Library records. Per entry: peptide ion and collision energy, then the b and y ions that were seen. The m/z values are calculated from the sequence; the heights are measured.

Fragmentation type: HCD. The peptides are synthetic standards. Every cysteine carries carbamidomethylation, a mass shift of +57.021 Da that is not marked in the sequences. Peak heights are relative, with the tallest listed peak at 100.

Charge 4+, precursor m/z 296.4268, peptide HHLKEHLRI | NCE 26
moz:138.066 | I:47 | id:b2^2+
moz:261.473 | I:32 | id:b6^3+
moz:269.677 | I:20 | id:y4^2+
moz:275.125 | I:91 | id:b2
moz:288.203 | I:92 | id:y2
moz:303.527 | I:14 | id:y7^3+
moz:323.177 | I:20 | id:b5^2+
moz:349.214 | I:11 | id:y8^3+
moz:351.202 | I:8 | id:b8^3+
moz:391.706 | I:6 | id:b6^2+
moz:398.245 | I:47 | id:y6^2+
moz:401.287 | I:100 | id:y3
moz:454.787 | I:7 | id:y7^2+
moz:538.346 | I:23 | id:y4
moz:667.389 | I:35 | id:y5

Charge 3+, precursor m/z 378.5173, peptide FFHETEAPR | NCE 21
moz:136.589 | I:5 | id:y2^2+
moz:172.108 | I:4 | id:y3^2+
moz:175.119 | I:6 | id:y1
moz:216.605 | I:1 | id:b3^2+
moz:236.629 | I:1 | id:y4^2+
moz:272.172 | I:51 | id:y2
moz:281.126 | I:4 | id:b4^2+
moz:287.153 | I:2 | id:y5^2+
moz:295.144 | I:2 | id:b2
moz:331.650 | I:7 | id:b5^2+
moz:343.209 | I:45 | id:y3
moz:396.172 | I:11 | id:b6^2+
moz:420.204 | I:29 | id:y7^2+
moz:431.690 | I:4 | id:b7^2+
moz:432.203 | I:10 | id:b3
moz:472.251 | I:23 | id:y4
moz:493.738 | I:100 | id:y8^2+
moz:561.246 | I:5 | id:b4
moz:573.299 | I:10 | id:y5
moz:662.293 | I:7 | id:b5
moz:702.342 | I:17 | id:y6
moz:791.336 | I:8 | id:b6
moz:839.401 | I:1 | id:y7
moz:862.373 | I:1 | id:b7

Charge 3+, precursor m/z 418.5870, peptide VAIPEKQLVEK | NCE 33
moz:147.113 | I:20 | id:y1
moz:171.113 | I:29 | id:b2
moz:276.155 | I:15 | id:y2
moz:284.197 | I:1 | id:b3
moz:372.734 | I:2 | id:y6^2+
moz:375.224 | I:10 | id:y3
moz:437.256 | I:3 | id:y7^2+
moz:485.782 | I:100 | id:y8^2+
moz:488.308 | I:12 | id:y4
moz:542.324 | I:4 | id:y9^2+
moz:616.366 | I:12 | id:y5
moz:744.461 | I:29 | id:y6
moz:766.446 | I:2 | id:b7
moz:873.504 | I:25 | id:y7
moz:970.557 | I:27 | id:y8

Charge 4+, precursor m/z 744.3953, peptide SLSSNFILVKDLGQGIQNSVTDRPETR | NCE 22
moz:175.119 | I:1 | id:y1
moz:201.123 | I:38 | id:b2
moz:276.167 | I:2 | id:y2
moz:288.155 | I:6 | id:b3
moz:329.685 | I:2 | id:y5^2+
moz:375.187 | I:1 | id:b4
moz:434.885 | I:1 | id:y11^3+
moz:489.230 | I:1 | id:b5
moz:491.587 | I:1 | id:y13^3+
moz:502.262 | I:1 | id:y4
moz:530.773 | I:1 | id:y9^2+
moz:534.273 | I:2 | id:y14^3+
moz:545.319 | I:1 | id:b10^2+
moz:553.280 | I:2 | id:y15^3+
moz:587.794 | I:2 | id:y10^2+
moz:590.975 | I:1 | id:y16^3+
moz:602.832 | I:2 | id:b11^2+
moz:629.317 | I:1 | id:y17^3+
moz:636.299 | I:2 | id:b6
moz:651.823 | I:6 | id:y11^2+
moz:659.374 | I:2 | id:b12^2+
moz:672.015 | I:7 | id:y18^3+
moz:687.885 | I:1 | id:b13^2+
moz:705.038 | I:6 | id:y19^3+
moz:708.365 | I:3 | id:y12^2+
moz:736.876 | I:11 | id:y13^2+
moz:742.733 | I:12 | id:y20^3+
moz:749.383 | I:1 | id:b7
moz:751.914 | I:2 | id:b14^2+
moz:780.425 | I:15 | id:b15^2+
moz:780.427 | I:15 | id:y21^3+
moz:800.906 | I:3 | id:y14^2+
moz:829.416 | I:16 | id:y15^2+
moz:836.967 | I:1 | id:b16^2+
moz:862.467 | I:1 | id:b8
moz:867.465 | I:6 | id:y23^3+
moz:885.958 | I:1 | id:y16^2+
moz:896.475 | I:13 | id:y24^3+
moz:900.471 | I:1 | id:b25^3+
moz:925.486 | I:100 | id:y25^3+
moz:943.472 | I:2 | id:y17^2+
moz:961.535 | I:1 | id:b9
moz:963.181 | I:1 | id:y26^3+
moz:1007.519 | I:1 | id:y18^2+
moz:1057.053 | I:1 | id:y19^2+
moz:1113.595 | I:1 | id:y20^2+
moz:1204.657 | I:1 | id:b11
moz:1317.741 | I:1 | id:b12
moz:1374.763 | I:1 | id:b13

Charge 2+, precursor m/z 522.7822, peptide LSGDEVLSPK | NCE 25
moz:147.113 | I:2 | id:y1
moz:201.123 | I:64 | id:b2
moz:244.166 | I:17 | id:y2
moz:258.145 | I:1 | id:b3
moz:331.198 | I:28 | id:y3
moz:336.700 | I:1 | id:y6^2+
moz:373.172 | I:7 | id:b4
moz:394.213 | I:1 | id:y7^2+
moz:422.724 | I:1 | id:y8^2+
moz:444.282 | I:11 | id:y4
moz:466.240 | I:9 | id:y9^2+
moz:502.214 | I:3 | id:b5
moz:543.350 | I:9 | id:y5
moz:601.283 | I:8 | id:b6
moz:672.393 | I:11 | id:y6
moz:714.367 | I:4 | id:b7
moz:787.420 | I:8 | id:y7
moz:801.399 | I:2 | id:b8
moz:844.441 | I:100 | id:y8
moz:898.452 | I:1 | id:b9
moz:931.473 | I:78 | id:y9

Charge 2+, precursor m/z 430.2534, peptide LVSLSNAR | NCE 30
moz:175.119 | I:4 | id:y1
moz:213.160 | I:14 | id:b2
moz:246.156 | I:1 | id:y2
moz:300.192 | I:3 | id:b3
moz:360.199 | I:2 | id:y3
moz:373.711 | I:1 | id:y7^2+
moz:447.231 | I:13 | id:y4
moz:560.315 | I:8 | id:y5
moz:647.347 | I:100 | id:y6
moz:746.416 | I:8 | id:y7

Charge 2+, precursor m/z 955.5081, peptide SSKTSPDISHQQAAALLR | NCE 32
moz:175.071 | I:4 | id:b2
moz:175.119 | I:24 | id:y1
moz:288.203 | I:8 | id:y2
moz:303.166 | I:14 | id:b3
moz:401.287 | I:9 | id:y3
moz:404.214 | I:23 | id:b4
moz:472.324 | I:12 | id:y4
moz:491.246 | I:27 | id:b5
moz:504.291 | I:6 | id:y9^2+
moz:543.361 | I:12 | id:y5
moz:547.807 | I:7 | id:y10^2+
moz:588.299 | I:3 | id:b6
moz:604.349 | I:8 | id:y11^2+
moz:614.398 | I:16 | id:y6
moz:703.326 | I:11 | id:b7
moz:710.389 | I:41 | id:y13^2+
moz:742.457 | I:24 | id:y7
moz:753.905 | I:27 | id:y14^2+
moz:755.368 | I:3 | id:b15^2+
moz:804.429 | I:22 | id:y15^2+
moz:816.410 | I:9 | id:b8
moz:868.452 | I:16 | id:b17^2+
moz:868.476 | I:16 | id:y16^2+
moz:870.516 | I:37 | id:y8
moz:911.992 | I:4 | id:y17^2+
moz:1007.574 | I:35 | id:y9
moz:1040.501 | I:4 | id:b10
moz:1094.607 | I:71 | id:y10
moz:1168.559 | I:5 | id:b11
moz:1207.691 | I:37 | id:y11
moz:1322.718 | I:9 | id:y12
moz:1367.655 | I:2 | id:b13
moz:1419.770 | I:100 | id:y13
moz:1506.802 | I:36 | id:y14
moz:1509.729 | I:3 | id:b15
moz:1607.850 | I:20 | id:y15

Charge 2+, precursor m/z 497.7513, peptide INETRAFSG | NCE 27
moz:163.071 | I:28 | id:y2
moz:228.134 | I:30 | id:b2
moz:307.666 | I:1 | id:b5^2+
moz:310.140 | I:3 | id:y3
moz:343.185 | I:2 | id:b6^2+
moz:357.177 | I:5 | id:b3
moz:381.177 | I:1 | id:y4
moz:416.719 | I:2 | id:b7^2+
moz:441.209 | I:4 | id:y8^2+
moz:458.225 | I:1 | id:b4
moz:460.235 | I:2 | id:b8^2+
moz:537.278 | I:8 | id:y5
moz:614.326 | I:4 | id:b5
moz:638.326 | I:35 | id:y6
moz:685.363 | I:8 | id:b6
moz:767.368 | I:83 | id:y7
moz:832.431 | I:19 | id:b7
moz:881.411 | I:100 | id:y8
moz:919.463 | I:1 | id:b8